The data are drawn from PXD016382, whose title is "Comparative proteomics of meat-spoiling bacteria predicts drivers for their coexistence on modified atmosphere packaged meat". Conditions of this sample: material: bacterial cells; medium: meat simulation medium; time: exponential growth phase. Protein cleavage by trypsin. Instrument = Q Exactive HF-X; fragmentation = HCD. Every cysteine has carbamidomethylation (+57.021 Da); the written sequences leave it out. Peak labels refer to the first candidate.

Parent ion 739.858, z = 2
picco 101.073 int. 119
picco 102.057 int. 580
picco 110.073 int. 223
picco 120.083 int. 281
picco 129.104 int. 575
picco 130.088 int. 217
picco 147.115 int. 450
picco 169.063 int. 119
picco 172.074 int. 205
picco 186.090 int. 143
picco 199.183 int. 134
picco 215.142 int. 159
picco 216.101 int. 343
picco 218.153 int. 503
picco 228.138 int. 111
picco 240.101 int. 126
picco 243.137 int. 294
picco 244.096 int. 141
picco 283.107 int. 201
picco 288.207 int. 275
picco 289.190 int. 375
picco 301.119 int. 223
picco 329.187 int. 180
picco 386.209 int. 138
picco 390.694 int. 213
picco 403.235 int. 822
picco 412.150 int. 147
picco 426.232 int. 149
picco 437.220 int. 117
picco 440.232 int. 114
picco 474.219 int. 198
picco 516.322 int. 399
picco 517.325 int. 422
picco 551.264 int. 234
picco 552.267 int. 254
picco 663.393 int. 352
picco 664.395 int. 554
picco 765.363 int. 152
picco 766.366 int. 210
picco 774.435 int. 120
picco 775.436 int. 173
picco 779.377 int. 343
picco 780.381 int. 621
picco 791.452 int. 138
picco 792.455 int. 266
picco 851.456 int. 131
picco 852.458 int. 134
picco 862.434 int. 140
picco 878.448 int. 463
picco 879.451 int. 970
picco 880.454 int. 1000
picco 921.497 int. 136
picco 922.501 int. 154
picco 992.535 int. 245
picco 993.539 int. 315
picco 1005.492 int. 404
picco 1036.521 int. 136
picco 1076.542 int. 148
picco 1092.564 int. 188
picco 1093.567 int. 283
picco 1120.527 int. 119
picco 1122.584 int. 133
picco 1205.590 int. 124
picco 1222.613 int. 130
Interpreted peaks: 403.235 y3 | 102.057 immonium E | 1005.492 y8 | 120.083 immonium F | 288.207 y2 | 386.209 y3-17 | 1120.527 y9
Best hit: TEKDPFGDWDIR
ID confidence: 90%
Formula: C66H95N17O22 | Share of listed intensity explained: 15% | Bonds covered: 4 of 11 | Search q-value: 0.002 | Source protein: Cell division protein FtsZ (ftsZ, A0AAW9K2R4) | Position in protein: 359-370 | Taxon: Carnobacterium maltaromaticum